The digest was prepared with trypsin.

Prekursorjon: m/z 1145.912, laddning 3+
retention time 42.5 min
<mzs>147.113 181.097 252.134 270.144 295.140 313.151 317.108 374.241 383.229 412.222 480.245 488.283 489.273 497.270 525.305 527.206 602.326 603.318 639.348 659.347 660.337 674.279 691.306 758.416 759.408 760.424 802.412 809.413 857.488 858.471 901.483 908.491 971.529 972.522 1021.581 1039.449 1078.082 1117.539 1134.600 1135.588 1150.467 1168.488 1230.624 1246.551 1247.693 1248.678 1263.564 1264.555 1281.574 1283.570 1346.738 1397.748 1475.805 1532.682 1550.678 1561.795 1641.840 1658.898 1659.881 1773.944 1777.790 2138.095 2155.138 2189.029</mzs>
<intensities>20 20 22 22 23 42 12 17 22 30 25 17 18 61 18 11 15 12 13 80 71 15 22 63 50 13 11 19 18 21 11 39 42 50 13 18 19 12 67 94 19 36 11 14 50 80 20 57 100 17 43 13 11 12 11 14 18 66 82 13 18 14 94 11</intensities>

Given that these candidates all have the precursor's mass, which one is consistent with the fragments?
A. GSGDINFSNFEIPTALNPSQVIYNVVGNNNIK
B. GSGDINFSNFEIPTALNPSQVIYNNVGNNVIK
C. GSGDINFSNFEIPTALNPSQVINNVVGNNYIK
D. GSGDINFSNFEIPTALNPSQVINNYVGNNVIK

A, GSGDINFSNFEIPTALNPSQVIYNVVGNNNIK. Matched b and y ion counts: 20 for A, 15 for B, 13 for C and 13 for D.

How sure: high, 99%
Explained peaks: y_1 (147.113), internal PTA-H2O (252.134), internal PTA (270.144), internal PSQ-H2O (295.140), internal PSQ (313.151), b_4 (317.108), y_3 (374.241), internal IPTA (383.229), internal LNPS (412.222), y_4 (488.283), internal PTALN (497.270), internal PSQVI (525.305), b_6-NH3 (527.206), y_5 (602.326), y_6 (659.347), b_7-NH3 (674.279), b_7 (691.306), y_7 (758.416), y_8 (857.488), y_9 (971.529), b_10 (1039.449), y_20^2 (1078.082), y_10 (1134.600), b_11-H2O (1150.467), b_11 (1168.488), y_11 (1247.693), b_12-H2O (1263.564), b_12-NH3 (1264.555), b_12 (1281.574), y_12 (1346.738), b_15-H2O (1532.682), y_15-NH3 (1641.840), y_15 (1658.898), y_20-NH3 (2138.095), y_20 (2155.138), b_21 (2189.029)